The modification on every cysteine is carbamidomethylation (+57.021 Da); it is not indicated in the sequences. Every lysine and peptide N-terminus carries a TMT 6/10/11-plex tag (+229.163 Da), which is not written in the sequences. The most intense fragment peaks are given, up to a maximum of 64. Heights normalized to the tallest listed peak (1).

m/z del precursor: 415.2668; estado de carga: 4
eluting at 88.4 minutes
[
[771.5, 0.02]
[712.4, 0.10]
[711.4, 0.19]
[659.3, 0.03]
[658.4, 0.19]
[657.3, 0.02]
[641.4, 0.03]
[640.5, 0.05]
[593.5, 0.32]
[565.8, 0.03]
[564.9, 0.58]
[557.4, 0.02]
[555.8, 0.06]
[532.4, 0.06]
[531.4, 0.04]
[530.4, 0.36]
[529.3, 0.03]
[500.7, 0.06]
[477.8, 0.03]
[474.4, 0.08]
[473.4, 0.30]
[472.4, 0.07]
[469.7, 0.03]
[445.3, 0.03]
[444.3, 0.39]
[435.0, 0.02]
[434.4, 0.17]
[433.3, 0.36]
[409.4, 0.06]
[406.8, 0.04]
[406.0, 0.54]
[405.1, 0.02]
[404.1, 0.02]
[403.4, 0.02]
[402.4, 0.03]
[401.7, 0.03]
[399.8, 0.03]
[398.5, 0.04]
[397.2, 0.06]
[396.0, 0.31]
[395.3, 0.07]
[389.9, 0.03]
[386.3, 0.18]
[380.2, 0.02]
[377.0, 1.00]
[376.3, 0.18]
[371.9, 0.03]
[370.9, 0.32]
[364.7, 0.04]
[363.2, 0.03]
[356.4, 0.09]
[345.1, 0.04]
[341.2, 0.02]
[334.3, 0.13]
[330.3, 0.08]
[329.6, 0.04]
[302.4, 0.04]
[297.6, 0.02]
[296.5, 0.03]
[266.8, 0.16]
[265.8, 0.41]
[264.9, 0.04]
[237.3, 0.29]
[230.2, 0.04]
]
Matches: {"LEGELKGPK": 0.99}
Chemical formula: C67[13C]12H135N14[15N]3O20
Explained intensity: 44%
Backbone bonds with an ion: 7 of 8
Species: Homo sapiens
Measured neutral mass: 1657.038 Da
Stretches of unproven order: L1-E2
Labelled peaks: 376.3 = y1, 473.4 = y2, 237.3 = y2 2+, 530.4 = y3, 265.8 = y3 2+, 334.3 = y5 3+, 472.4 = b2, 529.3 = b3, 771.5 = b5, 386.3 = b5 2+, 564.9 = b6 2+, 593.5 = b7 2+, 444.3 = a2 or y4 2+, 658.4 = b4 or y8 2+, 474.4 = y2 isotope, 531.4 = y3 isotope

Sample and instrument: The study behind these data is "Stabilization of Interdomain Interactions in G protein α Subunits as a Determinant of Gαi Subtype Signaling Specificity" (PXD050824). Organism: Homo sapiens. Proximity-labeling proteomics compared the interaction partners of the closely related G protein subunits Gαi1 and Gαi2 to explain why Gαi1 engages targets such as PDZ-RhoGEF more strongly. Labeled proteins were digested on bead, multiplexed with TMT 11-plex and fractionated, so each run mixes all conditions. The protease used was trypsin. Instrument used: Orbitrap Fusion. Fragmentation used: CID. Fragment tolerance: 0.5 m/z.